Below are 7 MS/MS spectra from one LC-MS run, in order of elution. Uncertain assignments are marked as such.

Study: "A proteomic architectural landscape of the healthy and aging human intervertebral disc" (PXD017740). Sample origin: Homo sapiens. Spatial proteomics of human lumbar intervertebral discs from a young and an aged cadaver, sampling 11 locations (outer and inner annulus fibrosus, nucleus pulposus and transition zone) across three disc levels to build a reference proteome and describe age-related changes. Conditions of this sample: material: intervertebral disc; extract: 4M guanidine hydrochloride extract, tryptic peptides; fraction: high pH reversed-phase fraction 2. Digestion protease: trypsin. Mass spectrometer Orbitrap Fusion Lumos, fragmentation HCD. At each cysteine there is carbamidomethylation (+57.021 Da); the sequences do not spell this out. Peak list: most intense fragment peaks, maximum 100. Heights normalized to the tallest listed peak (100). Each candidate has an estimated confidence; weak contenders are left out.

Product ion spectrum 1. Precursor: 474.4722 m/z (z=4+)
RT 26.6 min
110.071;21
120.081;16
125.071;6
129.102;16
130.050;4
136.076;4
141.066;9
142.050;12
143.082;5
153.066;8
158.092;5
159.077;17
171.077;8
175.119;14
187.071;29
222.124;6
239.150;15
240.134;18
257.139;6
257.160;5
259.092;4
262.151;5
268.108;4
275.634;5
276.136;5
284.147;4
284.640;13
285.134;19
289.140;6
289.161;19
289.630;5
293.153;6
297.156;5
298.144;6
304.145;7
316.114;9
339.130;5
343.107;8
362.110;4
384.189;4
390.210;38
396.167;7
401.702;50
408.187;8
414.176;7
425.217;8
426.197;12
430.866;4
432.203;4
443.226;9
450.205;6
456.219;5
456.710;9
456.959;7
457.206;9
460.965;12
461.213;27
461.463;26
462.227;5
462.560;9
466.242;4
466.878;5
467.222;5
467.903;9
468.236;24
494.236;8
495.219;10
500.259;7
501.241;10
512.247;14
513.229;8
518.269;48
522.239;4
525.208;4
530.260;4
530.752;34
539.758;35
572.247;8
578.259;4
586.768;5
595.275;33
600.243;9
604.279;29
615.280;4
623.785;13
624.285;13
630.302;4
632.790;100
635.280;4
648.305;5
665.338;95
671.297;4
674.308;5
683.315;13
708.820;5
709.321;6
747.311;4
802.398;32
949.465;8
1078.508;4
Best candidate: QKQ(deam)GSTGEEFHFQTGGR [fairly confident, 95%]
Calculated mass: 1893.8606 Da
Protein: Fibroblast growth factor-binding protein 2 (FGFBP2, Q9BYJ0)
Ion assignments: {"632.790": "y11++", "665.338": "y6", "401.702": "y7++", "518.269": "y5", "390.210": "y4", "539.758": "y9++", "530.752": "y9-H2O++", "595.275": "y10-H2O++", "802.398": "y7", "604.279": "y10++", "187.071": "internal-Q(deam)G", "110.071": "imm(H)", "289.161": "y3", "285.134": "internal-FH", "240.134": "b2-NH3", "159.077": "internal-TG", "120.081": "b2-H2O++", "239.150": "b2-H2O", "175.119": "y1", "512.247": "b5-H2O", "624.285": "y11-H2O++ 13C", "623.785": "y11-H2O++", "683.315": "y12++", "426.197": "b4-NH3", "501.241": "y5-NH3", "141.066": "internal-TG-H2O", "443.226": "b4", "316.114": "internal-GEE", "949.465": "y8", "513.229": "b5-NH3", "425.217": "b4-H2O", "414.176": "internal-EFH", "396.167": "internal-EFH-H2O", "500.259": "y5-H2O", "257.139": "internal-FH-CO", "257.160": "b2", "276.136": "internal-FQ", "158.092": "y1-NH3", "674.308": "y12-H2O++", "648.305": "y6-NH3", "530.260": "b5", "671.297": "b7-NH3", "1078.508": "y9", "259.092": "internal-EE", "432.203": "internal-FHF"}

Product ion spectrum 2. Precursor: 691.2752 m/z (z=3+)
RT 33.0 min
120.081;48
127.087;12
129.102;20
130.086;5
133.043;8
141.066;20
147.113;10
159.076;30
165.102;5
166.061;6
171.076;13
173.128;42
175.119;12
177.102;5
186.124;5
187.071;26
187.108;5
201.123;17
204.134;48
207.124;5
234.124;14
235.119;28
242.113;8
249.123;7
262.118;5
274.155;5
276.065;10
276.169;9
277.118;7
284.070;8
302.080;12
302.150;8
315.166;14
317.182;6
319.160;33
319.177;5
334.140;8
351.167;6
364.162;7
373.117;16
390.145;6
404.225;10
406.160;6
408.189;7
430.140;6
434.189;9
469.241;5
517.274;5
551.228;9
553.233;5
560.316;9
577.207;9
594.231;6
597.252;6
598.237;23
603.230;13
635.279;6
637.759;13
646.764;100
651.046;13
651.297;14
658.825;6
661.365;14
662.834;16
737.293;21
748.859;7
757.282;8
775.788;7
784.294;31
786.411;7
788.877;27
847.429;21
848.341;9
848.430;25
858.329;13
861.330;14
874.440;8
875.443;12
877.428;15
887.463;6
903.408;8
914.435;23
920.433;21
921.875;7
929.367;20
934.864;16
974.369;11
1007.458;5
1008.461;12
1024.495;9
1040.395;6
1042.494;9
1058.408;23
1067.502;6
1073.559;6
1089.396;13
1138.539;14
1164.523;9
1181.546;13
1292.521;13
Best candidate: GEFK(carb)CDPHEATCYDDGK [fairly confident, 85%]; alternatively anything else [doubtful, 15%]
Calculated mass: 2070.8048 Da
Protein: Fibronectin (FN1, P02751)
Ion assignments: {"646.764": "y11++", "204.134": "y2", "120.081": "imm(F)", "319.160": "y3", "784.294": "y13++", "159.076": "a2", "187.071": "b2", "1058.408": "y9", "598.237": "y10++", "129.102": "y1-H2O", "929.367": "y8", "373.117": "internal-CDP", "861.330": "y14-NH3++", "637.759": "y11-H2O++", "858.329": "y7", "1292.521": "y11", "147.113": "y1", "434.189": "y4", "133.043": "imm(C(cam))", "757.282": "y6", "334.140": "b3", "364.162": "internal-PHE", "1040.395": "y9-H2O", "594.231": "internal-FK(carb)CD", "597.252": "y5", "187.108": "y2-NH3", "130.086": "y1-NH3", "186.124": "y2-H2O"}

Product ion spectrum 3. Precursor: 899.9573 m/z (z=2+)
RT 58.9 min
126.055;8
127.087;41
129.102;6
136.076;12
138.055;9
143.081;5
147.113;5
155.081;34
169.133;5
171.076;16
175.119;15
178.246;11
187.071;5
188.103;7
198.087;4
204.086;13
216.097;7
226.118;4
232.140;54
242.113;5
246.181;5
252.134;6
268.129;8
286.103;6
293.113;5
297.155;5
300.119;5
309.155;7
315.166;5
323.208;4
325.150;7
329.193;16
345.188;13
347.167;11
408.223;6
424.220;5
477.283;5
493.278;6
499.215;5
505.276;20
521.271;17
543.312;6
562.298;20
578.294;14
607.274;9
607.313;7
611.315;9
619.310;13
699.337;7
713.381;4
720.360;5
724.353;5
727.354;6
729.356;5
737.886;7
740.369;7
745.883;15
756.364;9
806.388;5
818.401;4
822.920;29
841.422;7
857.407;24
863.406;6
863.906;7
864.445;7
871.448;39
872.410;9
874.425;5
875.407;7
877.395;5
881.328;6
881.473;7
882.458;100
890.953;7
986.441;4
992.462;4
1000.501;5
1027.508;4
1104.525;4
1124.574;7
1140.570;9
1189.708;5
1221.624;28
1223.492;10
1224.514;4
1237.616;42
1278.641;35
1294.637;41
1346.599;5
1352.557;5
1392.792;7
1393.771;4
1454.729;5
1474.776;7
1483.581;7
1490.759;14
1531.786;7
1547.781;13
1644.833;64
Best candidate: GPPGPVGPP(ox)GLTGPAGEP(ox)GR [leaning, 65%]; alternatively anything else [doubtful, 35%]
Ion assignments: {"1644.833": "y18", "232.140": "y2", "1237.616": "y13", "127.087": "a2", "1294.637": "y14", "871.448": "y19++", "155.081": "b2", "822.920": "y18++", "857.407": "y9", "562.298": "b7", "505.276": "b6", "521.271": "internal-PVGPP(ox)G", "171.076": "internal-P(ox)G", "175.119": "y1", "745.883": "y16++", "1490.759": "y16", "345.188": "y3", "1547.781": "y17", "619.310": "y13++", "1140.570": "y12", "756.364": "y8", "268.129": "internal-GPP(ox)", "309.155": "b4", "890.953": "prec-H2O++", "699.337": "y7", "325.150": "internal-GPP(ox)G", "408.223": "internal-PGPVG", "252.134": "b3", "143.081": "internal-P(ox)G-CO", "300.119": "internal-GEP(ox)", "1454.729": "b17", "477.283": "a6", "187.071": "internal-GE", "1027.508": "y11", "226.118": "internal-GPA"}

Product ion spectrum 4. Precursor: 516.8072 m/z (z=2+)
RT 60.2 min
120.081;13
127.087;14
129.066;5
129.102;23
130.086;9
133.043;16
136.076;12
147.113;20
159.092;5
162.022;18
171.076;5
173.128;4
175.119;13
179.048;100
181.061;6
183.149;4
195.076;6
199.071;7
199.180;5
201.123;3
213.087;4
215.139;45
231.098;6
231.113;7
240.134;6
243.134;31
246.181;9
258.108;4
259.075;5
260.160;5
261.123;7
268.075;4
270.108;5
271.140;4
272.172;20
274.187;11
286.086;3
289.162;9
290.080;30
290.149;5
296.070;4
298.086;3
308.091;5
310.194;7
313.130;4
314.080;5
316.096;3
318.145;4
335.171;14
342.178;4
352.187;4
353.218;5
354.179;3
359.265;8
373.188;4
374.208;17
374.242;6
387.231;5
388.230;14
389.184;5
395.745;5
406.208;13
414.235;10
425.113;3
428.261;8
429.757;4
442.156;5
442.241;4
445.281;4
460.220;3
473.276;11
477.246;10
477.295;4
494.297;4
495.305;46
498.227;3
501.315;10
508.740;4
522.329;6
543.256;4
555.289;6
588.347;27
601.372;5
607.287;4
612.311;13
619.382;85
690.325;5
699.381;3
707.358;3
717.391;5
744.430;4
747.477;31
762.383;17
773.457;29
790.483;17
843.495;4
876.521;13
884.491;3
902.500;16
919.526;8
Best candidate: LEK(carb)PYLVK [fairly confident, 90%]
Calculated mass: 1031.6015 Da
Protein: Cartilage intermediate layer protein 2 (CILP2, Q8IUL8)
Ion assignments: {"619.382": "y5", "215.139": "a2", "243.134": "b2", "773.457": "y6-NH3", "129.102": "y1-H2O", "147.113": "y1", "374.208": "internal-PYL", "790.483": "y6", "902.500": "y7-NH3", "136.076": "imm(Y)", "473.276": "internal-PYLV", "414.235": "b3", "246.181": "y2", "130.086": "y1-NH3", "919.526": "y7", "359.265": "y3", "310.194": "y5++", "522.329": "y4", "387.231": "y6-NH3++", "395.745": "y6++"}

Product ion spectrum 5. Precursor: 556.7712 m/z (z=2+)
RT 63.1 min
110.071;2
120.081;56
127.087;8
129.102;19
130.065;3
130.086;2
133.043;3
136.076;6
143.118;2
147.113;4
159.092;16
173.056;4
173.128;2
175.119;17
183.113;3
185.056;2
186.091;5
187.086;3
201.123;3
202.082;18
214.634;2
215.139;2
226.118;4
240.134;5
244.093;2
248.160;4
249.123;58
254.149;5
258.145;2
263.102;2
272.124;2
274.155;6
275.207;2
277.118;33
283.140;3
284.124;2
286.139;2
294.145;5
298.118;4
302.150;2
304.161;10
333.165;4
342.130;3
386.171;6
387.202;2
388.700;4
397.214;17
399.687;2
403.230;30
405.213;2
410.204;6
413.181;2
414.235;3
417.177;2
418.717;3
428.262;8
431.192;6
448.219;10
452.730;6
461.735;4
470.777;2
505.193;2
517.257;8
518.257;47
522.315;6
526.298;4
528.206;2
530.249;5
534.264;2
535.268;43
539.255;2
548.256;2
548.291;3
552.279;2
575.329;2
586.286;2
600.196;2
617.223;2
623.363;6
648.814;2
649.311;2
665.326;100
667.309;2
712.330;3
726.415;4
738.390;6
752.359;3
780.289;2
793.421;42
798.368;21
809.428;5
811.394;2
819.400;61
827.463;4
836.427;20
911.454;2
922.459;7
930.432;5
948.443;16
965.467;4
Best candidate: FEK(carb)FDVER [fairly confident, 90%]
Calculated mass: 1111.5298 Da
Protein: Procollagen C-endopeptidase enhancer 2 (PCOLCE2, Q9UKZ9)
Ion assignments: {"665.326": "y5", "819.400": "y6-NH3", "249.123": "a2", "120.081": "imm(F)", "518.257": "y4", "277.118": "b2", "403.230": "y3", "836.427": "y6", "175.119": "y1", "948.443": "y7-NH3", "304.161": "y2", "448.219": "b3", "410.204": "y6-NH3++", "431.192": "b3-NH3", "965.467": "y7", "333.165": "y5++", "418.717": "y6++", "548.256": "prec-NH3++", "263.102": "internal-FD"}

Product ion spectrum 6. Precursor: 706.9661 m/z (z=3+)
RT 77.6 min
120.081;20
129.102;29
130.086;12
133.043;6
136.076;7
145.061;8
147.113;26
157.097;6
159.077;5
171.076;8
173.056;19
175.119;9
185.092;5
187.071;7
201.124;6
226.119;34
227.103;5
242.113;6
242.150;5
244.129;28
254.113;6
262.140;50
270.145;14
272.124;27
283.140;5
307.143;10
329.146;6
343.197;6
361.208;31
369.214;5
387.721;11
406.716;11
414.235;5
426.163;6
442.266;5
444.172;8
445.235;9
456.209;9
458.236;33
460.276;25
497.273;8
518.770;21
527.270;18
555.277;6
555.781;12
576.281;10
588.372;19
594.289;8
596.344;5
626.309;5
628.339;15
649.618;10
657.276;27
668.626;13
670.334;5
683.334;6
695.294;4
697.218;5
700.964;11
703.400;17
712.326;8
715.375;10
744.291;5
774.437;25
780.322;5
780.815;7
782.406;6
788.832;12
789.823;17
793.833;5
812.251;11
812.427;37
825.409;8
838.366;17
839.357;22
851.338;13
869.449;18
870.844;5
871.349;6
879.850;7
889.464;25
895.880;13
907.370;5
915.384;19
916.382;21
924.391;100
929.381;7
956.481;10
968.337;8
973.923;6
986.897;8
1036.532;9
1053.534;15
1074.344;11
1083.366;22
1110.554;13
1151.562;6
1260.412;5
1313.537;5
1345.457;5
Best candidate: DGVGDVCQDDFDADKVVDK with a sodium ion in place of a proton (+21.982 Da) (unlocalised) [fairly confident, 90%]
Protein: Cartilage oligomeric matrix protein (COMP, P49747)
Ion assignments: {"924.391": "y16++", "262.140": "y2", "361.208": "y3", "129.102": "y1-H2O", "244.129": "a3", "272.124": "b3", "147.113": "y1", "889.464": "y8", "774.437": "y7", "460.276": "y4", "1083.366": "b10", "518.770": "y9++", "120.081": "imm(F)", "173.056": "b2", "915.384": "y16-H2O++", "588.372": "y5", "703.400": "y6", "838.366": "y14++", "668.626": "y18+++", "895.880": "y15++", "130.086": "y1-NH3", "788.832": "y13++", "387.721": "y7++", "700.964": "prec-H2O+++", "649.618": "y17+++", "576.281": "y10++", "1036.532": "y9", "445.235": "y8++", "968.337": "b9", "444.172": "b5", "986.897": "b18++", "145.061": "a2", "879.850": "b16++", "929.381": "b17++", "187.071": "internal-DA", "329.146": "b4", "343.197": "y3-H2O", "157.097": "internal-GV", "973.923": "y17++", "133.043": "imm(C(cam))", "426.163": "b5-H2O", "1151.562": "y10", "871.349": "b16-H2O++ 13C", "254.113": "b3-H2O", "442.266": "y4-H2O", "159.077": "internal-DA-CO", "414.235": "internal-ADKV", "1345.457": "b12", "780.322": "y13-NH3++", "870.844": "b16-H2O++"}

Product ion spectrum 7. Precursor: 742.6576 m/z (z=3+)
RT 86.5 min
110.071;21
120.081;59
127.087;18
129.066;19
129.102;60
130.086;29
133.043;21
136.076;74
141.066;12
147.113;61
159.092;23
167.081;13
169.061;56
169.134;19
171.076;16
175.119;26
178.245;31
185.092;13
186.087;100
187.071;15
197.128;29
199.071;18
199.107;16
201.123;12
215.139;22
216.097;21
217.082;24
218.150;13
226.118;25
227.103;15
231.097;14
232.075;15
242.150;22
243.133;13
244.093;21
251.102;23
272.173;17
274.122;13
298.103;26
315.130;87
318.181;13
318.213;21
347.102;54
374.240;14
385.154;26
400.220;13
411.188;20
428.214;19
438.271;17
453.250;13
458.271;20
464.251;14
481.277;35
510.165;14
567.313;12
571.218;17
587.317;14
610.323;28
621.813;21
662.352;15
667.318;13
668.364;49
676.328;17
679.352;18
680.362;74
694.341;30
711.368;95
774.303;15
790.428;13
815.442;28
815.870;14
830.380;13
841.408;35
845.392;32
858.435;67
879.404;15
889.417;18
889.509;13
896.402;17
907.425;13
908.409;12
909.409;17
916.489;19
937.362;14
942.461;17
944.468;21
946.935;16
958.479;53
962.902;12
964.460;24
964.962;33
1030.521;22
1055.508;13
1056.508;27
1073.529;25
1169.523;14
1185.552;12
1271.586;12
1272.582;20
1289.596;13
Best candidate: GQELCADYSENTFTEYK(carb)K [fairly confident, 90%]
Calculated mass: 2224.9583 Da
Ion assignments: {"186.087": "b2", "711.368": "y5", "315.130": "b3", "136.076": "imm(Y)", "858.435": "y6", "147.113": "y1", "129.102": "y1-H2O", "120.081": "imm(F)", "169.061": "b2-NH3", "347.102": "internal-CAD", "481.277": "y3", "841.408": "y6-NH3", "694.341": "y5-NH3", "130.086": "y1-NH3", "610.323": "y4", "1056.508": "y8-NH3", "298.103": "b3-NH3", "1073.529": "y8", "217.082": "internal-SE", "251.102": "internal-YS", "215.139": "internal-EL-CO", "244.093": "internal-EN", "133.043": "imm(C(cam))", "216.097": "internal-NT", "318.213": "y2", "1272.582": "y10-NH3", "411.188": "b4-NH3", "428.214": "b4", "199.071": "internal-SE-H2O", "942.461": "y7-NH3", "571.218": "b5-NH3", "187.071": "internal-AD", "232.075": "internal-CA", "774.303": "b7", "464.251": "y3-NH3", "510.165": "internal-CADY", "937.362": "b8", "231.097": "internal-TE", "274.122": "internal-LC", "243.133": "internal-EL", "1289.596": "y10", "400.220": "a4", "1055.508": "y8-H2O", "1185.552": "y9-NH3", "1271.586": "y10-H2O"}